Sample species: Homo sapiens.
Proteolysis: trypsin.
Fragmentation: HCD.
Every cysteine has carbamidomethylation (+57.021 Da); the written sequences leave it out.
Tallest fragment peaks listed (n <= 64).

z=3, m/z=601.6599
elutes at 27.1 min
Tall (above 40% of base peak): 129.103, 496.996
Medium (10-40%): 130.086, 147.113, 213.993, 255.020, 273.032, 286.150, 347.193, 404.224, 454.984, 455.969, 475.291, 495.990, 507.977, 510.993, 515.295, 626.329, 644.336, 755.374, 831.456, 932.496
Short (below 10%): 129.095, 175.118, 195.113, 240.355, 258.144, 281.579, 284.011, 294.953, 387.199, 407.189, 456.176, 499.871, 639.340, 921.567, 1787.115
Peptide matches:
  RETKEVQTNELKAEK, probability 0.99
PTMs: none; Formula: C75H131N23O28; Error: +2.5 ppm; Cleavages seen: 9 of 14; Taxon: Homo sapiens
Annotated peaks:
129.103	y1-H2O
130.086	y1-NH3
147.113	y1
258.144	y2-H2O
286.150	b2
347.193	y3
387.199	b3
475.291	y4
515.295	b4
626.329	b5-H2O
644.336	b5
831.456	y7
932.496	y8